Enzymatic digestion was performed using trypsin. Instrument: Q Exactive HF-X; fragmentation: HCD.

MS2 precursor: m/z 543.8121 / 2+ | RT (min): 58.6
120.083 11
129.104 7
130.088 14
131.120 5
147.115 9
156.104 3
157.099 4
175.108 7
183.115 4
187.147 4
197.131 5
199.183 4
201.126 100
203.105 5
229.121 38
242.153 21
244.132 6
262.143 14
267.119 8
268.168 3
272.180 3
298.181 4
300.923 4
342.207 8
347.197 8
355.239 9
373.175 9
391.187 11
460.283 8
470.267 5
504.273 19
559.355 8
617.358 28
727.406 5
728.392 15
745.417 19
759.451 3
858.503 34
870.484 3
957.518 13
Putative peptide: DILQIIEDK
How sure: 0.99
Error: +11.8 ppm | Share of listed intensity explained: 76% | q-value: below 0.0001 | Order taken from the database: D1-I2
Ion assignments:
147.115	y1
262.143	y2
391.187	y3
504.273	y4
617.358	y5
745.417	y6
858.503	y7
229.121	b2
342.207	b3
470.267	b4
129.104	y1-H2O
130.088	y1-NH3
244.132	y2-H2O
373.175	y3-H2O
727.406	y6-H2O
728.392	y6-NH3
201.126	a2
242.153	internal-LQ
355.239	internal-ILQ